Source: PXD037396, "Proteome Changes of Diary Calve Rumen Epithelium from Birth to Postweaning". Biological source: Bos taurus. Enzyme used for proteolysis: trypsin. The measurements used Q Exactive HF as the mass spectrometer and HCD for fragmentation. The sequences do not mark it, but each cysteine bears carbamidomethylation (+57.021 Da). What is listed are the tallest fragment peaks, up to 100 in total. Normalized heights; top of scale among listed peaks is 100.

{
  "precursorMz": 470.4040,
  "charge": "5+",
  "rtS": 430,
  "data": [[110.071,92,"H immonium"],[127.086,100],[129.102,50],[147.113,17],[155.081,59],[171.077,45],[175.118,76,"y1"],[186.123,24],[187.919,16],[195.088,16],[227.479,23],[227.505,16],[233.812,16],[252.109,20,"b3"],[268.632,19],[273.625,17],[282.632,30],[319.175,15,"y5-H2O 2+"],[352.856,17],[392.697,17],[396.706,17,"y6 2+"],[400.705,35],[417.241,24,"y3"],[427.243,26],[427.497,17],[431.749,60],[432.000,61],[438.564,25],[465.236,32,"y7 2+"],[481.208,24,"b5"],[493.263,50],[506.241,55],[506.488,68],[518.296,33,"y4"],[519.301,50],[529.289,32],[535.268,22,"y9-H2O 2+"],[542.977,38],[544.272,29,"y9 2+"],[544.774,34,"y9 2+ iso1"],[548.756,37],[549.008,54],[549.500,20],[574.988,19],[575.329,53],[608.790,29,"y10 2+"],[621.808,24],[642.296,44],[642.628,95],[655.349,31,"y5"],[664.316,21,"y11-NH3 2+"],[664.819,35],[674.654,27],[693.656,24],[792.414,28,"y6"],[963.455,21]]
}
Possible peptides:
#1 GGHQTM(ox)ESCQETGHHHTLER: very high, 99%
Modified residues: oxidation on M6
Monoisotopic mass: 2346.9818 Da
Mass error: +0.8 ppm
Intensity explained: 27%
Backbone bonds with an ion: 10 of 19
Precursor neutral mass: 2346.984 Da
Order taken from the database: G1-H3, Q4-T5, M6-Q10, T12-G13, L18-E19